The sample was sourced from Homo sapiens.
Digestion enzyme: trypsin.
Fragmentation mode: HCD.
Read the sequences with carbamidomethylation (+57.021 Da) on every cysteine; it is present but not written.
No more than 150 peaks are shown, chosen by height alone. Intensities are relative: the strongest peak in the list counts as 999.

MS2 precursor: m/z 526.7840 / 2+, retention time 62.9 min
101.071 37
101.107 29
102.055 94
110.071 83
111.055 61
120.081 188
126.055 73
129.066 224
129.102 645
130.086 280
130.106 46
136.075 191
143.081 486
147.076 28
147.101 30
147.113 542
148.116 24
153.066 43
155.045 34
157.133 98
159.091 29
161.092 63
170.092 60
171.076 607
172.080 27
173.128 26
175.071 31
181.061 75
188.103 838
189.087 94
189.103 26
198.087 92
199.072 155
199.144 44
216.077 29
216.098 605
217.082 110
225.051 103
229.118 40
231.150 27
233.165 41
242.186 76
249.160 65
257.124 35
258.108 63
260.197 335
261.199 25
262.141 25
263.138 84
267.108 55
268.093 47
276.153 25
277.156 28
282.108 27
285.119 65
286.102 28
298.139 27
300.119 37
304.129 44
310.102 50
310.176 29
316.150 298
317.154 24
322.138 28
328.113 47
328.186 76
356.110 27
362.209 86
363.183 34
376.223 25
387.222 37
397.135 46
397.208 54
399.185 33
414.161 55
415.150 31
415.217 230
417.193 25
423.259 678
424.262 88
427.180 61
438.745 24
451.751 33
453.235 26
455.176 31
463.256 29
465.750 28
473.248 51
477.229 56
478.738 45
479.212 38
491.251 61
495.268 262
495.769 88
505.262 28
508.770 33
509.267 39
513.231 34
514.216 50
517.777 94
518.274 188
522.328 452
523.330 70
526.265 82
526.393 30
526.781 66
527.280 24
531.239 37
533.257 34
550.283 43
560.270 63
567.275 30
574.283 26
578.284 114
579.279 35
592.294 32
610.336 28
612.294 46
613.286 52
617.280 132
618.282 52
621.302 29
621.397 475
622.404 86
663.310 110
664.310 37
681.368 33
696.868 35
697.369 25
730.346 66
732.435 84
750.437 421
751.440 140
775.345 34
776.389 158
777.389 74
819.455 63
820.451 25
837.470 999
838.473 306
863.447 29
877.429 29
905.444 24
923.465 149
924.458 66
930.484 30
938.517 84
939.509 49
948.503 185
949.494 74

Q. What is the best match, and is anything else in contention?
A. NTSEVVYLK
Estimated probability: 0.99
Competing matches: nothing close

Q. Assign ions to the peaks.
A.
immonium K 101.107
immonium E 102.055
y1-H2O 129.102
y1-NH3 130.086
y1-H2O M+1 130.106
immonium Y 136.075
y1 147.113
y1 M+1 148.116
TS-CO internal 161.092
TS-H2O internal 171.076
TS-H2O internal M+1 172.080
a2 188.103
TS internal 189.087
b2-H2O 198.087
b2-NH3 199.072
VV internal 199.144
b2 216.098
SE internal 217.082
EV internal 229.118
y2-H2O 242.186
YL-CO internal 249.160
y2 260.197
y2 M+1 261.199
VY internal 263.138
YL internal 277.156
b3-H2O 285.119
b3-NH3 286.102
SEV-H2O internal 298.139
EVV-H2O internal 310.176
SEV internal 316.150
SEV internal M+1 317.154
EVV internal 328.186
VVY internal 362.209
VYL internal 376.223
b4-H2O 414.161
b4-NH3 415.150
SEVV internal 415.217
y3 423.259
y3 M+1 424.262
EVVY internal 491.251
b5-H2O 513.231
b5-NH3 514.216
precursor-H2O++ 517.777
precursor-NH3++ 518.274
y4 522.328
y4 M+1 523.330
precursor++ 526.781
precursor++ M+1 527.280
b5 531.239
b6-H2O 612.294
b6-NH3 613.286
y5 621.397
y5 M+1 622.404
y6-H2O 732.435
y6 750.437
y6 M+1 751.440
y7-H2O 819.455
y7-H2O M+1 820.451
y7 837.470
y7 M+1 838.473
y8 938.517

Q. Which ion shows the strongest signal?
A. That's y7 at m/z 837.470, in other words the last 7 residues (SEVVYLK), charge 1+.

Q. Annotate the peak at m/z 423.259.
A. m/z 423.259 = y3; the last 3 residues (YLK), charge 1+.

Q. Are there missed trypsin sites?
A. Zero missed sites.

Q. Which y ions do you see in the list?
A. y1, y2, y3, y4, y5, y6, y7 and y8.